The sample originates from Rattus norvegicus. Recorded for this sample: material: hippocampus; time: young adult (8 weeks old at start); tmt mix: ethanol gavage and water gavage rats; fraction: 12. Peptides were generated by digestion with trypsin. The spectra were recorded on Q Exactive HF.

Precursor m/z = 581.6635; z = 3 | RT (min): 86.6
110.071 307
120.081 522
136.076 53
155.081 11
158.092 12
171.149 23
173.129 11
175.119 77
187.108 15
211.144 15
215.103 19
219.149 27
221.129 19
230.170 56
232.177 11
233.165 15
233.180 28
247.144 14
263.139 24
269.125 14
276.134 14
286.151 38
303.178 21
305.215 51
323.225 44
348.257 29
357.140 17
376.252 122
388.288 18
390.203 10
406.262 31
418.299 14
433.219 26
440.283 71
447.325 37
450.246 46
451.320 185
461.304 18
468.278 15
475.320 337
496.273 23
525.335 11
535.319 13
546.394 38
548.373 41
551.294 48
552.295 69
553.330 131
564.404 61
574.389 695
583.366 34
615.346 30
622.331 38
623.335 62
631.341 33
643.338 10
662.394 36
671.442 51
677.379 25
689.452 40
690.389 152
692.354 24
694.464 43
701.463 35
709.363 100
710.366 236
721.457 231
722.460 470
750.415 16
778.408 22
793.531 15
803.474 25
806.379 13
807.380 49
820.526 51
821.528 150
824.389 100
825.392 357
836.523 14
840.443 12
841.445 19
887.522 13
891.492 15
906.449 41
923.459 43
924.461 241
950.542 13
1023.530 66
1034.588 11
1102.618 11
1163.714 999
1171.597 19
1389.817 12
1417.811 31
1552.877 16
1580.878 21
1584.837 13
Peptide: [+304.2071]-AVVFVVDSATFQR [0.99]
Calculated mass: 1741.9688 Da | Intensity explained: 35% | Bonds covered: 12 of 12 | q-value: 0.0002 | Precursor neutral mass: 1741.969 Da | Residues the ladder does not order: none
Fragment annotation: Imm-F (120.081) | y1-NH3 (158.092) | y1 (175.119) | y2-NH3 (286.151) | y2 (303.178) | whole tag (305.215) | a1 (348.257) | b1 (376.252) | y3-NH3 (433.219) | a2 (447.325) | y3 (450.246) | b2 (475.320) | a3 (546.394) | y4 (551.294) | b3 (574.389) | y5 (622.331) | y6 (709.363) | b4 (721.457) | y7-H2O (806.379) | b5 (820.526) | y7 (824.389) | y8 (923.459)